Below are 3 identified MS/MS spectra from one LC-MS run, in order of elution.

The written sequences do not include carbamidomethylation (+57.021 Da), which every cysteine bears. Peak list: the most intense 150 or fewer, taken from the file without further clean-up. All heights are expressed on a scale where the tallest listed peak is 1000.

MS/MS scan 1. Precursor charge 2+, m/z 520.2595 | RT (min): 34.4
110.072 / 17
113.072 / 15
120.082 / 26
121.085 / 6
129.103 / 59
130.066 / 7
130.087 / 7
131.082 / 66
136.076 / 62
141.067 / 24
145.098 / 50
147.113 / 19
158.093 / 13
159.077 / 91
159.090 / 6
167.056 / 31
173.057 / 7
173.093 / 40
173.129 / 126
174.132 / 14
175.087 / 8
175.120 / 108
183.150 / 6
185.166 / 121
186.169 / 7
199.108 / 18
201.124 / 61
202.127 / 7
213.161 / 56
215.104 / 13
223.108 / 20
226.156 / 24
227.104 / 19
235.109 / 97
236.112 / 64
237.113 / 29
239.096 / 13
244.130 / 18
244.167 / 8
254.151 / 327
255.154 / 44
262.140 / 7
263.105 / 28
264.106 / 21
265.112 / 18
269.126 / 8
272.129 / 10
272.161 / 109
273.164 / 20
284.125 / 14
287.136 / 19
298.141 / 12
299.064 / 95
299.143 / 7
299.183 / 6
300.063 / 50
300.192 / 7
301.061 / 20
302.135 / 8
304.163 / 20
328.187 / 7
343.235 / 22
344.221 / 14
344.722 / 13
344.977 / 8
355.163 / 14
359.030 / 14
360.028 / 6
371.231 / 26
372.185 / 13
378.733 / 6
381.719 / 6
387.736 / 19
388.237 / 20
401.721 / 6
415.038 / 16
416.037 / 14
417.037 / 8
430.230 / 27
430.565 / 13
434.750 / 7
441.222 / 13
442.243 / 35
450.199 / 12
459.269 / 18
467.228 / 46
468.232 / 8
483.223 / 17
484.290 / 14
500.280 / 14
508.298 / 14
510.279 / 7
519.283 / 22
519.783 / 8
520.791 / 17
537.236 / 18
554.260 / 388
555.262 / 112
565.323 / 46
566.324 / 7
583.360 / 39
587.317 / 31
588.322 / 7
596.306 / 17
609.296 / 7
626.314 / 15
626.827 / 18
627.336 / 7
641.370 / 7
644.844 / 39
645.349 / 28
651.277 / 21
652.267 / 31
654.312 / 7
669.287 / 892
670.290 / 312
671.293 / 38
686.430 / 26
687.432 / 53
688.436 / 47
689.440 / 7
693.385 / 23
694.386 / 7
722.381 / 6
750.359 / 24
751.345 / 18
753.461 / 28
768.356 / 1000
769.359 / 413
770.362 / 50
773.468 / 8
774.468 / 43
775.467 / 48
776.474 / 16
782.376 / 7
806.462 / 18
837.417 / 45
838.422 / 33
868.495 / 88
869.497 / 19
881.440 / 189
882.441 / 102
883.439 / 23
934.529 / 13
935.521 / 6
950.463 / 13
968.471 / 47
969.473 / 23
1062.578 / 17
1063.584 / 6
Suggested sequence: ASIVDSYER (0.99)
Labelled peaks: y1 (175.120) | y2 (304.163) | y3 (467.228) | y4 (554.260) | y5 (669.287) | y6 (768.356) | y7 (881.440) | y7^2 (441.222) | y8 (968.471) | b2 (159.077) | b3 (272.161) | b4 (371.231) | y1-17 (158.093) | y2-17 (287.136) | y3-17 (450.199) | y4-17 (537.236) | y5-18 (651.277) | y5-17 (652.267) | y8-18 (950.463) | b2-18 (141.067) | b3-18 (254.151) | a2 (131.082) | a3 (244.167) | a4 (343.235) | internal-SI-28 (173.129) | internal-IV-28 (185.166) | internal-SI (201.124) | internal-IV (213.161) | internal-VD (215.104) | internal-VDS-18 (284.125) | internal-SIV (300.192) | internal-VDS (302.135) | internal-IVD (328.187) | imm Y (136.076) | internal-SI-28+i (174.132) | internal-IV-28+i (186.169) | internal-SI+i (202.127) | b3-18+i (255.154) | b3+i (273.164) | y3+i (468.232) | y4+i (555.262) | y5+i (670.290) | y5+2i (671.293) | y6+i (769.359) | y6+2i (770.362) | y7+i (882.441) | y7+2i (883.439) | y8+i (969.473)

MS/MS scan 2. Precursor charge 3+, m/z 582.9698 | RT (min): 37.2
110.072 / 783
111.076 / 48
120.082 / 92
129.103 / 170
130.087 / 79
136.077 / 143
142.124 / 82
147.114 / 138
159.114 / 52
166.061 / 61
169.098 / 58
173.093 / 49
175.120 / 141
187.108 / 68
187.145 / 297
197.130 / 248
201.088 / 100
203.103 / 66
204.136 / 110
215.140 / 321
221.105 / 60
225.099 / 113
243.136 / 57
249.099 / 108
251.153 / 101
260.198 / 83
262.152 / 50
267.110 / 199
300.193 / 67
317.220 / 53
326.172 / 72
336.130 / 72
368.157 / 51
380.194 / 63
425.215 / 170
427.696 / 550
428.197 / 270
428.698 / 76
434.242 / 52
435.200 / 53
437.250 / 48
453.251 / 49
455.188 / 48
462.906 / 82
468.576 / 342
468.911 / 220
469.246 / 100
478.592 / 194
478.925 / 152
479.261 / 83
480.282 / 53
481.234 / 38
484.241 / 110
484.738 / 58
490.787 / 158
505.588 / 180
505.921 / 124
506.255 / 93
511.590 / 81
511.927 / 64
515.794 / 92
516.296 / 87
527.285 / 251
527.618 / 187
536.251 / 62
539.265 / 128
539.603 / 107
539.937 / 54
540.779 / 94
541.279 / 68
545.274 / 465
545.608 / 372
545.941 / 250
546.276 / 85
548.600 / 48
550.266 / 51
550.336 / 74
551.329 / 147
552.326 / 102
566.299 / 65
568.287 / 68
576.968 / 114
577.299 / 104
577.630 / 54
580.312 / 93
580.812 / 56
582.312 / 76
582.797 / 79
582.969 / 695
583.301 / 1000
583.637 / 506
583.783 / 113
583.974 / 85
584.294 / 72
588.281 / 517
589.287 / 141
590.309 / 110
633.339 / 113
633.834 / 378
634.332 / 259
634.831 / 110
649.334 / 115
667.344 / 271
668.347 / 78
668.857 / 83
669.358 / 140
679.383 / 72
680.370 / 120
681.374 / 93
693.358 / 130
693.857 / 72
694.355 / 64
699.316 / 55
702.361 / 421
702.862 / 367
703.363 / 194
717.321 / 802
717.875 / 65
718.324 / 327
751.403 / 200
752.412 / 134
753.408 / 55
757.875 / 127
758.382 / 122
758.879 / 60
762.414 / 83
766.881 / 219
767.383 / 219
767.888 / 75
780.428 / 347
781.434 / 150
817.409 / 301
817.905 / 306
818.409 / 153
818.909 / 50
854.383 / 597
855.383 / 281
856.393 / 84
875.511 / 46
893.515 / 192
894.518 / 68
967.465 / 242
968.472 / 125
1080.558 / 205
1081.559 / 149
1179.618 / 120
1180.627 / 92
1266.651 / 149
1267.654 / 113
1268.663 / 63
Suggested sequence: ITEHSVLIHEYYSR (0.99)
Labelled peaks: y1 (175.120) | y2 (262.152) | y3 (425.215) | y4 (588.281) | y5 (717.321) | y6 (854.383) | y6^2 (427.696) | y7 (967.465) | y7^2 (484.241) | y8 (1080.558) | y8^2 (540.779) | y9 (1179.618) | y9^2 (590.309) | y10 (1266.651) | y10^2 (633.834) | y11^2 (702.361) | y11^3 (468.576) | y12^2 (766.881) | y12^3 (511.590) | y13^2 (817.409) | y13^3 (545.274) | b2 (215.140) | b6 (667.344) | b7 (780.428) | b8 (893.515) | b9^2 (515.794) | b10^2 (580.312) | y5-18 (699.316) | y11-18^2 (693.358) | y12-18^2 (757.875) | b2-18 (197.130) | b3-18 (326.172) | b5-18 (550.266) | b6-18 (649.334) | b7-18 (762.414) | b8-18 (875.511) | a2 (187.145) | prec-18^3 (576.968) | prec^3 (582.969) | internal-SV-28 (159.114) | internal-SV-18 (169.098) | internal-SV (187.108) | internal-HS (225.099) | internal-EH-18 (249.099) | internal-IH (251.153) | internal-EH (267.110) | internal-SVL (300.193) | internal-TEH (368.157) | internal-IHE (380.194) | internal-HSVL (437.250) | internal-TEHS (455.188) | imm H (110.072) | imm Y (136.077) | imm H+i (111.076) | y6^2+i (428.197) | y6^2+2i (428.698) | y11^3+i (468.911) | y11^3+2i (469.246) | y7^2+i (484.738) | y12^3+i (511.927) | b9^2+i (516.296) | y8^2+i (541.279) | y13^3+i (545.608) | y13^3+2i (545.941) | y13^3+3i (546.276) | prec-18^3+i (577.299) | prec-18^3+2i (577.630) | b10^2+i (580.812) | prec^3+i (583.301) | prec^3+2i (583.637) | prec^3+3i (583.974) | y4+i (589.287) | y10^2+i (634.332) | y10^2+2i (634.831) | b6+i (668.347) | y11-18^2+i (693.857) | y11-18^2+2i (694.355) | y11^2+i (702.862) | y11^2+2i (703.363) | y5+i (718.324) | y12-18^2+i (758.382) | y12-18^2+2i (758.879) | y12^2+i (767.383) | y12^2+2i (767.888) | b7+i (781.434) | y13^2+i (817.905) | y13^2+2i (818.409) | y13^2+3i (818.909) | y6+i (855.383) | y6+2i (856.393) | b8+i (894.518) | y7+i (968.472) | y8+i (1081.559) | y9+i (1180.627) | y10+i (1267.654) | y10+2i (1268.663)

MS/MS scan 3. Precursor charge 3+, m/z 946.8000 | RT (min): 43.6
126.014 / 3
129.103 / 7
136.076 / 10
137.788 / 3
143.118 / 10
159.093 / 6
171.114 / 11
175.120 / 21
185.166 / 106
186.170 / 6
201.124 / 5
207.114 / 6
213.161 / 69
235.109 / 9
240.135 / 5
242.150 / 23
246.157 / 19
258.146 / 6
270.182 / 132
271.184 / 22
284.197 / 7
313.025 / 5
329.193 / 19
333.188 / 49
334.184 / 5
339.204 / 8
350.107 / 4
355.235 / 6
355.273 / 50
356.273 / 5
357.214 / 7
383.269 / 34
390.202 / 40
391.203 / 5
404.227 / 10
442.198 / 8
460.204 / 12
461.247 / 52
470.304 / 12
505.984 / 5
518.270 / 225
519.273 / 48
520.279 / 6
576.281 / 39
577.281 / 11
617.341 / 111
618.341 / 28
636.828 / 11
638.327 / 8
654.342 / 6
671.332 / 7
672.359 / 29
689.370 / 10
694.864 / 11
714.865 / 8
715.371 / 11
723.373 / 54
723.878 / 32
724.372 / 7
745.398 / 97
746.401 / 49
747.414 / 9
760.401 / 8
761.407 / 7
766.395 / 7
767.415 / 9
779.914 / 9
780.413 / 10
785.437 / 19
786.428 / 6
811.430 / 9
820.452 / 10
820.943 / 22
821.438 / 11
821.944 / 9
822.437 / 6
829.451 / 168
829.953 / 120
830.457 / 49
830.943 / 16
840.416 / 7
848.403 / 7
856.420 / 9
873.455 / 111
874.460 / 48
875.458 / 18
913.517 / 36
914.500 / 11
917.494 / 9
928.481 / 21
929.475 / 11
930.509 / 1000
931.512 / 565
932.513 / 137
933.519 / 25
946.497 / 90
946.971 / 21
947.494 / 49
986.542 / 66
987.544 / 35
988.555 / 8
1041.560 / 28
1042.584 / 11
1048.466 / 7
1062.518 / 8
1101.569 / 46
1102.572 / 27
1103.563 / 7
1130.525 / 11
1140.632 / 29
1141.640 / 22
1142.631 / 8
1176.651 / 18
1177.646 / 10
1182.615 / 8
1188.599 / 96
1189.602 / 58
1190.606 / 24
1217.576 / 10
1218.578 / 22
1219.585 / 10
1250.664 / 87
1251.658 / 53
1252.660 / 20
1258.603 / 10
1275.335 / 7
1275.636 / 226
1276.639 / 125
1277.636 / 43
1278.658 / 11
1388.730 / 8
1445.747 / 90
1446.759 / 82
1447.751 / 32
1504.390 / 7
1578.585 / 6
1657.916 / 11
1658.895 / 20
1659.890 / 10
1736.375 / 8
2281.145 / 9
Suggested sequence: (carb)-M(ox)KTCFSPNRVIGLSSDLQQVGGASAR (0.90)
Labelled peaks: y1 (175.120) | y2 (246.157) | y3 (333.188) | y4 (404.227) | y5 (461.247) | y6 (518.270) | y7 (617.341) | y8 (745.398) | y9 (873.455) | y10 (986.542) | y11 (1101.569) | y12 (1188.599) | y13 (1275.636) | y13^2 (638.327) | y14 (1388.730) | y14^2 (694.864) | y15 (1445.747) | y15^2 (723.373) | y16^2 (779.914) | y17^2 (829.451) | y13-17 (1258.603) | y15-17^2 (714.865) | y17-18^2 (820.452) | y17-17^2 (820.943) | internal-IG-28 (143.118) | internal-IG (171.114) | internal-VI-28 (185.166) | internal-LS (201.124) | internal-FS-28 (207.114) | internal-VI (213.161) | internal-FS (235.109) | internal-GLS-18 (240.135) | internal-LQ (242.150) | internal-GLS (258.146) | internal-VIG (270.182) | internal-IGL (284.197) | internal-VIGL (383.269) | internal-VI-28+i (186.170) | internal-VIG+i (271.184) | y6+i (519.273) | y6+2i (520.279) | y7+i (618.341) | y15-17^2+i (715.371) | y15^2+i (723.878) | y8+i (746.401) | y16^2+i (780.413) | y17-17^2+i (821.438) | y17-17^2+2i (821.944) | y17^2+i (829.953) | y17^2+2i (830.457) | y9+i (874.460) | y9+2i (875.458) | y10+i (987.544) | y10+2i (988.555) | y11+i (1102.572) | y12+i (1189.602) | y12+2i (1190.606) | y13+i (1276.639) | y13+2i (1277.636) | y15+i (1446.759) | y15+2i (1447.751)

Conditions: Origin (species): Homo sapiens. Precursors were fragmented using HCD.